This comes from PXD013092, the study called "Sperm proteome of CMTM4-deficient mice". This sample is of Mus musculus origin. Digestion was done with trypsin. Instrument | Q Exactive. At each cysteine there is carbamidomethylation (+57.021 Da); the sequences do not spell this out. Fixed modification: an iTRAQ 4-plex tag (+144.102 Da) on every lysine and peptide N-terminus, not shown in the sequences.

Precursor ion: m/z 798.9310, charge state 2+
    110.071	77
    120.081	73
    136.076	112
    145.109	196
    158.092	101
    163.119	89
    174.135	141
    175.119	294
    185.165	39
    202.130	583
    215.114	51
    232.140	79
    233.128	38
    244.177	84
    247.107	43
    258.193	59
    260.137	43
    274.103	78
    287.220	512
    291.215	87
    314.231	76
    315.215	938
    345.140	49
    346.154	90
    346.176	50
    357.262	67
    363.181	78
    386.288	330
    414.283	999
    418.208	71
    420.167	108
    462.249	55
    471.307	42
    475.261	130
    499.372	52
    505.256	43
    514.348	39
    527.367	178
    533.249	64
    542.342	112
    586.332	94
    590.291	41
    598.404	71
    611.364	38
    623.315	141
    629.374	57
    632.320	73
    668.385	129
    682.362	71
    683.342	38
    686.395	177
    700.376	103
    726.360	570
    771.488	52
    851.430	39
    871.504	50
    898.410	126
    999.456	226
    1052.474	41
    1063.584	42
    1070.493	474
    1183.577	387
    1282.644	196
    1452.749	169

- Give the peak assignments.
  175.12 = y1 +R; 232.14 = y2 +G; 363.18 = y3 +M; 462.25 = y4 +V; 726.36 = y6 +YT; 898.41 = y8 +GD; 999.46 = y9 +T; 1070.49 = y10 +A; 1183.58 = y11 +I; 1282.64 = y12 +V; 202.13 = b1 +G; 315.22 = b2 +I; 414.28 = b3 +V; 527.37 = b4 +I; 598.40 = b5 +A; 871.50 = b8 +TGD; 158.09 = y1-NH3; 215.11 = y2-NH3; 346.15 = y3-NH3; 1052.47 = y10-H2O; 174.14 = a1; 287.22 = a2; 386.29 = a3; 499.37 = a4; 274.10 = int. TGD; 345.14 = int. ATGD; 136.08 = imm Y; 145.11 = cleaved tag

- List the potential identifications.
    GIVIATGDYTVMGR	0.99

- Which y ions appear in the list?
  y1, y2, y3, y4, y6, y8, y9, y10, y11 and y12.